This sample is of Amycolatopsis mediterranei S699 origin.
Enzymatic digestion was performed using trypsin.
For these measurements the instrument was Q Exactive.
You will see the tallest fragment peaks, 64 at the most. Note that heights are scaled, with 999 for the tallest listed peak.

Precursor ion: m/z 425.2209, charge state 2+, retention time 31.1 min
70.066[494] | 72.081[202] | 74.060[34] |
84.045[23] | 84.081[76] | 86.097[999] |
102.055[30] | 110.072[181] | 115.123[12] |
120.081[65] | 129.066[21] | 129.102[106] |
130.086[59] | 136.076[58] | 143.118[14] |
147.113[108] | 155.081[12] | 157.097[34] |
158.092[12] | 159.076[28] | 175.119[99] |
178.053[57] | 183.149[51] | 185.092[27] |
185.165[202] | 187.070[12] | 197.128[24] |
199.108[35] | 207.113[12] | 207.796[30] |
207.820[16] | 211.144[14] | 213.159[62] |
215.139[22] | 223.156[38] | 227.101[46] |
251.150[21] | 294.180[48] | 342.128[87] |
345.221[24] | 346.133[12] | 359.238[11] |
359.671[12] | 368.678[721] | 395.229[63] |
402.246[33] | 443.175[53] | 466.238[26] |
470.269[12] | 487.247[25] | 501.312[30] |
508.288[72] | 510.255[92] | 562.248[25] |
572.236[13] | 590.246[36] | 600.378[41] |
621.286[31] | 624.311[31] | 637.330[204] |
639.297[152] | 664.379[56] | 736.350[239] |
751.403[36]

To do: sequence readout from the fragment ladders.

Charge 2+ and m/z 425.2209 put the neutral mass of the precursor at 848.427 Da.

y series, C-terminal residue first, counted from water plus a proton (19.018):
y1 147.113: +128.095 = K
y2 294.180: +147.067 = F
y3 395.229: +101.049 = T
y4 510.255: +115.026 = D
y5 639.297: +129.042 = E
y6 736.350: +97.053 = P
Going from the last y ion to the whole peptide (MH+): 113.08 = L/I

It matches LPEDTFK, which is 848.428 Da by calculation. Note that the steps do not separate L from I.

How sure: 99%
Assignments: 86.097 imm. L/I; 368.678 y6^2+; 70.066 imm. P; 736.350 y6; 639.297 y5; 147.113 y1; 129.102 y1-18; 510.255 y4; 342.128 int. PED; 84.081 imm. K-17; 120.081 imm. F; 395.229 y3; 130.086 y1-17; 443.175 int. PEDT; 183.149 a2; 294.180 y2; 227.101 int. PE; 590.246 int. PEDTF; 199.108 int. PE-28; 74.060 imm. T; 621.286 y5-18; 102.055 imm. E; 84.045 imm. E-18; 211.144 b2; 359.671 y6-18^2+